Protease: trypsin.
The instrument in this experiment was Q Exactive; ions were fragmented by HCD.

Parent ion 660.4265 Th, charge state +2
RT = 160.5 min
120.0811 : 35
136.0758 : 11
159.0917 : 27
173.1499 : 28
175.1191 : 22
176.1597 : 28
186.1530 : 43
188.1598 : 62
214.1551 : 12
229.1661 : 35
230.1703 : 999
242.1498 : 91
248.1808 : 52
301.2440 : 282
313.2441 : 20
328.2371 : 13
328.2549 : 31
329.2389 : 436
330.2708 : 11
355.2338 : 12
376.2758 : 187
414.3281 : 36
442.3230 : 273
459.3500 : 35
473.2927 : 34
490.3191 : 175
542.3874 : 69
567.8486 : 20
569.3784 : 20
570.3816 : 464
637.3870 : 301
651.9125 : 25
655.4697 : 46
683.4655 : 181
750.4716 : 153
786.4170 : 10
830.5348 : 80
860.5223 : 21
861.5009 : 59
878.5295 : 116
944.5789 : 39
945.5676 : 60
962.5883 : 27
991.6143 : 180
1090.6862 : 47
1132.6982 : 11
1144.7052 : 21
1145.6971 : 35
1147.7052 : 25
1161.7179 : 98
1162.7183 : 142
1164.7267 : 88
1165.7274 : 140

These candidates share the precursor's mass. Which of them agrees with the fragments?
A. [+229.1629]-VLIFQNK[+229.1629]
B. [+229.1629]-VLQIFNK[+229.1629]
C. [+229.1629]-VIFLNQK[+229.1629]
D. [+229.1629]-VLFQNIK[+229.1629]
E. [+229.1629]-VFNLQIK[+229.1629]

Option: B; peptide: [+229.1629]-VLQIFNK[+229.1629].

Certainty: confident
Fragment assignments: immonium F = 120.0811, int(LQ-CO) = 214.1551, intact tag = 230.1703, int(LQ) = 242.1498, a1+ = 301.2440, b1+ = 329.2389, int(LQI) = 355.2338, y1+ = 376.2758, a2+ = 414.3281, b2+ = 442.3230, y2-NH3+ = 473.2927, y2+ = 490.3191, a3+ = 542.3874, b3+ = 570.3816, y3+ = 637.3870, parent-NH3++ = 651.9125, a4+ = 655.4697, b4+ = 683.4655, y4+ = 750.4716, b5+ = 830.5348, y5-NH3+ = 861.5009, y5+ = 878.5295, b6+ = 944.5789, y6+ = 991.6143